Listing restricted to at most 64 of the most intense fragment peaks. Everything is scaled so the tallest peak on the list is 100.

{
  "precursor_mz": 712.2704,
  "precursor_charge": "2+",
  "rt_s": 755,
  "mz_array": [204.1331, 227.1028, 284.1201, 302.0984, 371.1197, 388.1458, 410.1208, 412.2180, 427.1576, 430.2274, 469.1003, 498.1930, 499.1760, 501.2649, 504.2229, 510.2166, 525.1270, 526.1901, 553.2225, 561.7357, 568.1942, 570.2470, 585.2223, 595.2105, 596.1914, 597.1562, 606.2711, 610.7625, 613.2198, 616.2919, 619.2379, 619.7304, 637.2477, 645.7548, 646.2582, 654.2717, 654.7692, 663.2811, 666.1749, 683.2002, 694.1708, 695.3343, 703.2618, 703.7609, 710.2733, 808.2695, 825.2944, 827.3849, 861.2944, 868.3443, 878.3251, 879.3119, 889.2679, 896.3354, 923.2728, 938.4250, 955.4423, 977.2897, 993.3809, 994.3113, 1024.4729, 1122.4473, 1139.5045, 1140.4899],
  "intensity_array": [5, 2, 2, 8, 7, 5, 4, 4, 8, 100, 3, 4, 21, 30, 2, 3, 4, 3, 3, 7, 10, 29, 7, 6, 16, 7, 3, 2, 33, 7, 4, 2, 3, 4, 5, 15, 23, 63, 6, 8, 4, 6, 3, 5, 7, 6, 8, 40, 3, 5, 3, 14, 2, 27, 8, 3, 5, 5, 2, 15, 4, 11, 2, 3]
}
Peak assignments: 204.1331 y2, 227.1028 internal PE, 302.0984 b3, 371.1197 b4-H3PO4, 412.2180 y4-H2O, 430.2274 y4, 469.1003 b4, 499.1760 b5-H3PO4, 501.2649 y5, 510.2166 internal PDAPE, 570.2470 y11-H3PO4++, 597.1562 b5, 613.2198 b6-H3PO4, 616.2919 y6, 619.2379 y11++, 645.7548 y12-H2O++, 646.2582 y12-H2O++ isotope, 663.2811 prec-H3PO4++, 694.1708 b6-NH3, 695.3343 y7-H2O, 703.2618 prec-H2O++, 703.7609 prec-NH3++, 710.2733 b7-H3PO4, 825.2944 b8-H3PO4, 827.3849 y8, 896.3354 b9-H3PO4, 923.2728 b8, 938.4250 y9-NH3, 955.4423 y9, 977.2897 b9-NH3, 993.3809 b10-H3PO4, 994.3113 b9, 1024.4729 y10-H3PO4, 1122.4473 y10, 1139.5045 y11-H3PO4
Peptide call: DADS(ph)QNPDAPEGK
Conf.: 99%
Mods: phosphorylation on S4 | Formula: C53H83N16O28P | Calculated mass: 1422.5300 Da | Error: -2.7 ppm | Share of listed intensity explained: 73% | Protein: Coatomer subunit alpha (COPA, P53621) | Residues: 399-411 | Organism: Homo sapiens | Observed mass: 1422.526 Da

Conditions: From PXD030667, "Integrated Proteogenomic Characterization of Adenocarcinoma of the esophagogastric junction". Species: Homo sapiens. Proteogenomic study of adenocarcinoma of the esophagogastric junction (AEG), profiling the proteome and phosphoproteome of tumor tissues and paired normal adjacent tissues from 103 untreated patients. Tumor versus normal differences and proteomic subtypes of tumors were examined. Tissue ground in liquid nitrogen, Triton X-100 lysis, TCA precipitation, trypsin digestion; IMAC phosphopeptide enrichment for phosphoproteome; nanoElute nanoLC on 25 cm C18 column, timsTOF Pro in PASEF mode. The protease here was trypsin.